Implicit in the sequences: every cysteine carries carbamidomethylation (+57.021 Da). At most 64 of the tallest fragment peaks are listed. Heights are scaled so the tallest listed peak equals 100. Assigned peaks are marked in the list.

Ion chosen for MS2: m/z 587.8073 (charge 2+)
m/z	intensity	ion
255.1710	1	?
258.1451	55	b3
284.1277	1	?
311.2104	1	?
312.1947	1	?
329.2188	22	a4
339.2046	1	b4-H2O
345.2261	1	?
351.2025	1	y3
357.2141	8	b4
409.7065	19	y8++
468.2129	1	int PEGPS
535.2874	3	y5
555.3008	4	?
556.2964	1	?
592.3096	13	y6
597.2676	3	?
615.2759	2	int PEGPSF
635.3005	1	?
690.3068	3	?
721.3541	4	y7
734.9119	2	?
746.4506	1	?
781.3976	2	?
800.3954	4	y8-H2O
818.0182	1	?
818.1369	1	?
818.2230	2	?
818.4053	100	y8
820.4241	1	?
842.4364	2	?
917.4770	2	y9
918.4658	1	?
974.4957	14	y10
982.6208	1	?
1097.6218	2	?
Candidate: SLGVPEGPSFGK (very high)
Molecular formula: C53H83N13O17 | Calculated mass: 1173.6030 Da | Precursor mass error: -2.5 ppm | Intensity explained: 87% | Cleavages seen: 7 of 11 | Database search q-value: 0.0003 | Source protein: Ribonuclease Z (rnz, Q1DEJ2) | Residues the ladder does not order: S1-L2, P8-S9, F10-K12

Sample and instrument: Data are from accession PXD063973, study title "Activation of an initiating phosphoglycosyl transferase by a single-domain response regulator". The material is from Myxococcus xanthus DK 1622. The sample: strain: DK1622 background; material: cells. The protease used was trypsin. Acquisition details: instrument Orbitrap Exploris 480, fragmentation HCD.